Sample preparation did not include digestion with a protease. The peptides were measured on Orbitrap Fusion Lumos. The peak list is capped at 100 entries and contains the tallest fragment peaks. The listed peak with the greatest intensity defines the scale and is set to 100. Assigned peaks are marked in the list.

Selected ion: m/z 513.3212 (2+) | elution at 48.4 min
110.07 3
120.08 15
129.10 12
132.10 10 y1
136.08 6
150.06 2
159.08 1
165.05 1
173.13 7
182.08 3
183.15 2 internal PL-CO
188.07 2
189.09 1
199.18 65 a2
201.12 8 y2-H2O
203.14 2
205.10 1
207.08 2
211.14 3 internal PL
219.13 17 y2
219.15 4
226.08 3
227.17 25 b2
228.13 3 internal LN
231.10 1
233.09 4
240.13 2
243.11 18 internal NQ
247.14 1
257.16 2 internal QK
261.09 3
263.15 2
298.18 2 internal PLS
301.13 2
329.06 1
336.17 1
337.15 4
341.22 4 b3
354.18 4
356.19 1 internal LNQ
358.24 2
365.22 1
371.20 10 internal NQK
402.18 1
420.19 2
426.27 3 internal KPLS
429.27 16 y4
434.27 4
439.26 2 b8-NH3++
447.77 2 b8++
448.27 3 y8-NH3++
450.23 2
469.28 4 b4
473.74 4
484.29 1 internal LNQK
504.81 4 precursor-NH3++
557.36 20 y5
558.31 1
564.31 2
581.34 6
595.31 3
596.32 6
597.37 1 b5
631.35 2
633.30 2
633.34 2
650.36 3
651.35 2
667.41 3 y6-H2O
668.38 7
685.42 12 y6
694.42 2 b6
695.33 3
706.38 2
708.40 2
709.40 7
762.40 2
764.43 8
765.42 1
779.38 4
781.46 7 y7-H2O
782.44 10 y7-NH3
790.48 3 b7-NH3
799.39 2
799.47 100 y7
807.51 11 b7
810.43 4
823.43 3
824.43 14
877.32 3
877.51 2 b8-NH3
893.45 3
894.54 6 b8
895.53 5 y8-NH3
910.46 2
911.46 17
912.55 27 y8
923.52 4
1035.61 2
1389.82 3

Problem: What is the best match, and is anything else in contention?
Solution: LLNQKPLSL
Chance of being right: 99%
Not ruled out: -

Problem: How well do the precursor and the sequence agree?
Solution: The calculated m/z equals 513.3213; accordingly, the error equals -0.2 ppm.